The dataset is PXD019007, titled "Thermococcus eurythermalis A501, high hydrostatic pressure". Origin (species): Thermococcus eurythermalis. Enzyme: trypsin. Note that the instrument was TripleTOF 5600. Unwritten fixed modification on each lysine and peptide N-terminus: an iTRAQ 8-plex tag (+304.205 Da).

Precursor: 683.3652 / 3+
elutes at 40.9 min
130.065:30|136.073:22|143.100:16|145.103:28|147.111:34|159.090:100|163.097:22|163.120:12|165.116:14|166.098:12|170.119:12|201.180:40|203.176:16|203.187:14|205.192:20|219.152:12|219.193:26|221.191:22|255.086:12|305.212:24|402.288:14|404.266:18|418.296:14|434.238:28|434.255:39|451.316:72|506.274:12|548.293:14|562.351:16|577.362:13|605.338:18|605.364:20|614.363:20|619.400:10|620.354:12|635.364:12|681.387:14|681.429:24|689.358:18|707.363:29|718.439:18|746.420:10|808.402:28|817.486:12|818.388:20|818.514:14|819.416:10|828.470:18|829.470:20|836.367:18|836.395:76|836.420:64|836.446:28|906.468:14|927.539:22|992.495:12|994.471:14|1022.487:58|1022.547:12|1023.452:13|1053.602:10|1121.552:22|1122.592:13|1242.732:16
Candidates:
  EWSEWVVFTEK: high
Molecular formula: C83[13C]14H142N20[15N]2O26 | Theoretical neutral mass: 2047.0876 Da | Explained intensity: 35% | Bond coverage: 7 of 10 | From protein: Quinolinate synthase (nadA, A0A097QR99) | Location: 225-235 | Organism: Thermococcus eurythermalis | Measured neutral mass: 2047.074 Da
Ion assignments:
mz,ion
159.09,imm(W)
305.21,tag ion
434.26,b1
451.32,y1
562.35,y2-H2O
689.36,b3-H2O
707.36,b3
818.39,b4-H2O
828.47,y4
836.42,b4
927.54,y5
1022.49,b5
1121.55,b6